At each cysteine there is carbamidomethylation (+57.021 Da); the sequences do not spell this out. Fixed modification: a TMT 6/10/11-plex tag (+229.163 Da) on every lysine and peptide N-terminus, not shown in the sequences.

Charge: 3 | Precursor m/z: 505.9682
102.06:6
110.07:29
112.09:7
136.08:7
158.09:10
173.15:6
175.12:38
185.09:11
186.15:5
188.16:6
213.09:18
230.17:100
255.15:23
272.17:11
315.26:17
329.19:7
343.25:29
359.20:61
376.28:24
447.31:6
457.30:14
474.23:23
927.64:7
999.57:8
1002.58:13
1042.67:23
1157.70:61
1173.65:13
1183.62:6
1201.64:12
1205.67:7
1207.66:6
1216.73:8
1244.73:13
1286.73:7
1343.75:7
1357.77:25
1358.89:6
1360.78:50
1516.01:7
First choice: INLKDDSPR (confidence 0.99)
Mods: only the fixed ones | Chemical formula: C60[13C]8H116N16[15N]2O20 | Calculated monoisotopic mass: 1514.8822 Da | Precursor error: +0.4 ppm | Bonds covered: 7 of 8 | Source protein: Bridge-like lipid transfer protein family member 3B (BLTP3B, A0JNW5) | Location: 1321-1329 | Organism: Homo sapiens
Peak annotations:
102.06:6 [unknown]
110.07:29 [unknown]
112.09:7 [imm. R-NH3]
136.08:7 [unknown]
158.09:10 [y1-NH3]
173.15:6 [unknown]
175.12:38 [y1]
185.09:11 [int(SP)]
186.15:5 [unknown]
188.16:6 [unknown]
213.09:18 [unknown]
230.17:100 [tag ion]
255.15:23 [y2-NH3]
272.17:11 [y2]
315.26:17 [a1]
329.19:7 [unknown]
343.25:29 [b1]
359.20:61 [y3]
376.28:24 [unknown]
447.31:6 [unknown]
457.30:14 [b2]
474.23:23 [y4]
927.64:7 [b4]
999.57:8 [unknown]
1002.58:13 [unknown]
1042.67:23 [b5]
1157.70:61 [b6]
1173.65:13 [y8]
1183.62:6 [unknown]
1201.64:12 [unknown]
1205.67:7 [unknown]
1207.66:6 [unknown]
1216.73:8 [a7]
1244.73:13 [b7]
1286.73:7 [unknown]
1343.75:7 [unknown]
1357.77:25 [unknown]
1358.89:6 [unknown]
1360.78:50 [unknown]
1516.01:7 [unknown]

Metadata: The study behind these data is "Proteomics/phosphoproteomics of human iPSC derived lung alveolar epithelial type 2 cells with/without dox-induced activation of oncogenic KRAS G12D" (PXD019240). The sample comes from Homo sapiens. Digested with trypsin. Which instrument? Q Exactive HF-X. The peak lists were processed by MaxQuant, which moves fragments of known charge to their 1+ m/z.